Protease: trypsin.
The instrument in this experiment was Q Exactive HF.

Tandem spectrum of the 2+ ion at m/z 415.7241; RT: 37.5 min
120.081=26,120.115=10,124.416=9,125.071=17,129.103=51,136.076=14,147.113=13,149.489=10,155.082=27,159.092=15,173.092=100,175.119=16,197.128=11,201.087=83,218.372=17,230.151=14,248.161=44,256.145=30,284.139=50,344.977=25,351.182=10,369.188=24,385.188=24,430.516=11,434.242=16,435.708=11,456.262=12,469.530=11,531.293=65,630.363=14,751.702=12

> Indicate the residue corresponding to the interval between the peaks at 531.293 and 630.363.
Taking the difference yields 99.070, in agreement with valine (V), residue mass 99.068.

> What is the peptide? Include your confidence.
AEVPWTK
Assignment confidence: 99%
Alternatives: -

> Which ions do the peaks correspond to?
147.113 y1, 248.161 y2, 434.242 y3, 531.293 y4, 630.363 y5, 201.087 b2, 129.103 y1-H2O, 230.151 y2-H2O, 173.092 a2, 197.128 internal VP, 256.145 internal PW-CO, 284.139 internal PW, 385.188 internal PWT, 159.092 immonium W